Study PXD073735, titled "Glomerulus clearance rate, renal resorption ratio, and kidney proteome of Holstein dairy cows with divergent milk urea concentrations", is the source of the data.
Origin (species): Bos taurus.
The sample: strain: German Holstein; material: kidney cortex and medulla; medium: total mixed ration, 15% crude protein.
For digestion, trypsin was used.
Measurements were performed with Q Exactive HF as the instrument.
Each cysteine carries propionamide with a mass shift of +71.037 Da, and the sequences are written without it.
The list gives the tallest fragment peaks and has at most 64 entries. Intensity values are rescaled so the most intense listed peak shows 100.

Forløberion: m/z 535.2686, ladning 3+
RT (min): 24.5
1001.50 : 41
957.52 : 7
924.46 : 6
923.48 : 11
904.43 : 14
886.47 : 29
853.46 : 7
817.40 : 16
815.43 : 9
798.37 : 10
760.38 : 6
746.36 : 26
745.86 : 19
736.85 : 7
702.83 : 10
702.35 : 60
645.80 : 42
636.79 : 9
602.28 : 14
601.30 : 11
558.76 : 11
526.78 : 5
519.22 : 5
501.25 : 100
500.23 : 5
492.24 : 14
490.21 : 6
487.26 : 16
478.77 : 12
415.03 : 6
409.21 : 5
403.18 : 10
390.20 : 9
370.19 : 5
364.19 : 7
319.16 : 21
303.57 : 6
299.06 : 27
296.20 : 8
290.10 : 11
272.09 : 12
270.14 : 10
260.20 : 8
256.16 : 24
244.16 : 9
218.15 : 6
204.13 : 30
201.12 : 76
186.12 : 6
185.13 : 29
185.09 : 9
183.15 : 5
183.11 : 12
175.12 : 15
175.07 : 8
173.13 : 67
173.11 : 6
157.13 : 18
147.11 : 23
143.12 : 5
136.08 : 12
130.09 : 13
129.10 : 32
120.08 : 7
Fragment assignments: [(147.11, "y1"), (204.13, "y2"), (319.16, "y3"), (390.20, "y4"), (817.40, "y9"), (409.21, "y9(2+)"), (904.43, "y10"), (1001.50, "y11"), (501.25, "y11(2+)"), (558.76, "y12(2+)"), (602.28, "y13(2+)"), (645.80, "y14(2+)"), (702.35, "y15(2+)"), (745.86, "y16(2+)"), (201.12, "b2"), (129.10, "y1-H2O"), (130.09, "y1-NH3"), (186.12, "y2-H2O"), (492.24, "y11-H2O(2+)"), (636.79, "y14-H2O(2+)"), (736.85, "y16-H2O(2+)"), (183.11, "b2-H2O"), (296.20, "b3-H2O"), (173.13, "a2"), (175.07, "internal SS"), (185.09, "internal PS"), (272.09, "internal SSD-H2O"), (290.10, "internal SSD"), (403.18, "internal LSSD"), (746.36, "y16(2+) 13C")]
Peptide: ISLSSDPSGGANKAN[Deamidated]GK 0.99
Mods: deamidation on N15
Molecular formula: C65H110N20O27
Calculated mass: 1602.7849 Da
Mass error: -0.6 ppm
Matched intensity: 67%
Backbone bonds with an ion: 12 of 16
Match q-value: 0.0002
Protein: Glycogen phosphorylase, liver form (PYGL, Q0VCM4)
Location: 835-851
Taxon: Bos taurus
Order not shown by the fragments: G9-K13